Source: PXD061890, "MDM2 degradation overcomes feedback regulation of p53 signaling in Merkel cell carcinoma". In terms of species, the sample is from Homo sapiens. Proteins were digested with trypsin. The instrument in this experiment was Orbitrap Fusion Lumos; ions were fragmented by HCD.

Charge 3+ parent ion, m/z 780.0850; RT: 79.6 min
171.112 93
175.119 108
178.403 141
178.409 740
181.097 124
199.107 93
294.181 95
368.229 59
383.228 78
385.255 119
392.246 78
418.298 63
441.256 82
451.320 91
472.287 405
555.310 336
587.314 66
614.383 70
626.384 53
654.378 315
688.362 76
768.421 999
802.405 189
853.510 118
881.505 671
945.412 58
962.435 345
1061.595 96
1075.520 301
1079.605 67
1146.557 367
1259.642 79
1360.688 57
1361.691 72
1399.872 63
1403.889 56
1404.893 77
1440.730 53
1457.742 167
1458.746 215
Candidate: (+304.21)-SYVNLPTIALC(+57.02)NTDSPLR
Probability correct: 99%
Modifications: a TMTpro tag on the N-terminus and carbamidomethylation on C11 | Precursor error: +0.4 ppm | Matched intensity: 79% | Backbone bonds with an ion: 16 of 17 | Observed mass: 2337.233 Da | Specificity: one end was not made by the enzyme | Order not fixed by the main ion series: P16-L17
Annotated peaks:
171.112 93 internal PT-CO
175.119 108 y_1
178.403 141 unassigned
178.409 740 unassigned
181.097 124 internal PT-H2O
199.107 93 internal PT
294.181 95 unassigned
368.229 59 y_3-NH3
383.228 78 internal PTIA
385.255 119 y_3
392.246 78 b_1
418.298 63 unassigned
441.256 82 unassigned
451.320 91 unassigned
472.287 405 y_4
555.310 336 b_2
587.314 66 y_5
614.383 70 unassigned
626.384 53 a_3
654.378 315 b_3
688.362 76 y_6
768.421 999 b_4
802.405 189 y_7
853.510 118 a_5
881.505 671 b_5
945.412 58 y_8-NH3
962.435 345 y_8
1061.595 96 b_7-H2O
1075.520 301 y_9
1079.605 67 b_7
1146.557 367 y_10
1259.642 79 y_11
1360.688 57 y_12
1361.691 72 y_12 M+1
1399.872 63 unassigned
1403.889 56 unassigned
1404.893 77 unassigned
1440.730 53 unassigned
1457.742 167 y_13
1458.746 215 y_13 M+1